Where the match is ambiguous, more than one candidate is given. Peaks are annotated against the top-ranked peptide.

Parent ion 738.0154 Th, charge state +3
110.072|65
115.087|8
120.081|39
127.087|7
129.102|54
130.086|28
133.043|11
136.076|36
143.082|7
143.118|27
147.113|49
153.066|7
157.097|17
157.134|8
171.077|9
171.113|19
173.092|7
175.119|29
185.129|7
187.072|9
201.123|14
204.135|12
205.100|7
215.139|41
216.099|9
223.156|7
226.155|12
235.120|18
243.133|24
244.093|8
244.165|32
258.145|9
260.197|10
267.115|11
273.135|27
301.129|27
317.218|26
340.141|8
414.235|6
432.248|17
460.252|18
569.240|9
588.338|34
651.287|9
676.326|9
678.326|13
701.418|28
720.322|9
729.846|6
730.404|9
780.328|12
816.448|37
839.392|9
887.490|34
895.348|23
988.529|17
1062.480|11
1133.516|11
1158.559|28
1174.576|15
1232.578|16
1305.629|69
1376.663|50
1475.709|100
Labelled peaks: y1 147.113; y2 260.197; y3 317.218; y4 432.248; y6 588.338; y7 701.418; y8 816.448; y9 887.490; y10 988.529; y14 1376.663; b2 243.133; b11^2 569.240; y1-H2O 129.102; y1-NH3 130.086; y4-H2O 414.235; a2 215.139; int. GGE 244.093; H immonium 110.072
Peptide candidates:
1. LEPHSQSGGEDSTADLGVDGIK | 99%
Theoretical neutral mass: 2211.0291 Da
Mass error: -2.2 ppm
Share of listed intensity explained: 40%
Neutral mass: 2211.024 Da
Stretches of unproven order: L1-E2, P3-G8, G9-D11, G17-V18

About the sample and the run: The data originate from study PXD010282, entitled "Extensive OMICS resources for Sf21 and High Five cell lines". Species in the dataset: Spodoptera frugiperda and Trichoplusia ni. Experimental condition: strain: Sf21; material: cells; extract: tryptic peptides, high pH reversed-phase prefractionated; method: MaxQuant Andromeda peak list, HCD FTMS. Enzyme: trypsin. Charge deconvolution was applied to those fragments whose charge was readable.